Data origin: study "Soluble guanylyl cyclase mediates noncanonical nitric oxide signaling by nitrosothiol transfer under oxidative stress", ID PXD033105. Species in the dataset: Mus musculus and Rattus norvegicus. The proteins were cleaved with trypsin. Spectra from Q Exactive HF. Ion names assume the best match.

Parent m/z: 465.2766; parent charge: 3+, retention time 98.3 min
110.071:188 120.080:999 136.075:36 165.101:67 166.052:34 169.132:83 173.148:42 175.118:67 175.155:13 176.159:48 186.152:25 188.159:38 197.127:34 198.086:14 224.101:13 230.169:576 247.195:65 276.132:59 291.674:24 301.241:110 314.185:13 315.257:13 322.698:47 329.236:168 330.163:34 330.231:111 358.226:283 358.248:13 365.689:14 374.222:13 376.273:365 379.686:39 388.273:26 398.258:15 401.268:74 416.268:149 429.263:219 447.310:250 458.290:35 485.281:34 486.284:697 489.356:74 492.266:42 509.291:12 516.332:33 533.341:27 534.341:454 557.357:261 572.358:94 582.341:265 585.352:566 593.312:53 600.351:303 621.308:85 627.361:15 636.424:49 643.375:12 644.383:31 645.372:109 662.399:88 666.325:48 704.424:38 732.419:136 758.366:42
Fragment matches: 376.27 (y1 +K(tmt)), 447.31 (y2 +A), 534.34 (y3 +S), 662.40 (y4 +Q), 358.23 (b1 +(tmt)-Q), 429.26 (b2 +A), 486.28 (b3 +G), 585.35 (b4 +V), 732.42 (b5 +F), 516.33 (y3-18), 644.38 (y4-18), 645.37 (y4-17), 322.70 (y4-18^2+), 330.23 (a1), 401.27 (a2), 458.29 (a3), 557.36 (a4), 704.42 (a5), 276.13 (int. FQ), 120.08 (immonium F), 230.17 (tag ion)
Peptide matches:
#1 (tmt)-QAGVFQSAK(tmt) (high, 99%)
Calculated mass: 1392.8131 Da
Bonds covered: 8 of 8
Order taken from the database: none